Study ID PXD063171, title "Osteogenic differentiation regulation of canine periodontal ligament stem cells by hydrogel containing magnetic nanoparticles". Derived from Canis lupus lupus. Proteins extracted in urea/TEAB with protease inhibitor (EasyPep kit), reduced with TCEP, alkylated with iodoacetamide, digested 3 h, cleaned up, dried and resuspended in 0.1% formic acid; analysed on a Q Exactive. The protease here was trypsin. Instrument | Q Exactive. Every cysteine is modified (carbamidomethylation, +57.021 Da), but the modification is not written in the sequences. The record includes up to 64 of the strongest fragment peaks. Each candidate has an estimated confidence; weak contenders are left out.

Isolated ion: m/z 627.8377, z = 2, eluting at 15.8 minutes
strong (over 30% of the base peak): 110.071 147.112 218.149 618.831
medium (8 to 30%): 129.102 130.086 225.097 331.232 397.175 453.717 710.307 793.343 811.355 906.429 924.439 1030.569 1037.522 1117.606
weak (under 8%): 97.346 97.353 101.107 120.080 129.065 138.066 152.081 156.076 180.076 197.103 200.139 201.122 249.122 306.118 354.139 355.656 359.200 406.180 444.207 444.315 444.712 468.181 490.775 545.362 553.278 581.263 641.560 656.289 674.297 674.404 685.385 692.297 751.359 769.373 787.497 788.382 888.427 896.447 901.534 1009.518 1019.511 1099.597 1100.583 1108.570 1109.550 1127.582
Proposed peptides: {"HSENLETLLAK": 0.99}
Modified residues: none
Molecular formula: C54H91N15O19
Precursor mass error: -0.6 ppm
Share of listed intensity explained: 88%
Bond coverage: 10 of 10
Neutral mass: 1253.661 Da
Residues whose order the peaks leave open: none
Marked peaks: imm. K (101.107), imm. H (110.071), y1-H2O+ (129.102), y1-NH3+ (130.086), y1+ (147.112), a2+ (197.103), y2-H2O+ (200.139), y2-NH3+ (201.122), y2+ (218.149), b2+ (225.097), y3+ (331.232), b3+ (354.139), b6++ (355.656), b7-H2O++ (397.175), b7++ (406.180), int SENL (444.207), y4+ (444.315), b8-H2O++ (453.717), b4+ (468.181), y5+ (545.362), b5+ (581.263), parent-H2O++ (618.831), y6+ (674.404), b6-H2O+ (692.297), b6+ (710.307), y7+ (787.497), b7-H2O+ (793.343), b7+ (811.355), a8+ (896.447), y8+ (901.534), b8-H2O+ (906.429), b8+ (924.439), b9-H2O+ (1019.511), y9+ (1030.569), b9+ (1037.522), y10-H2O+ (1099.597), y10-NH3+ (1100.583), b10+ (1108.570), y10+ (1117.606)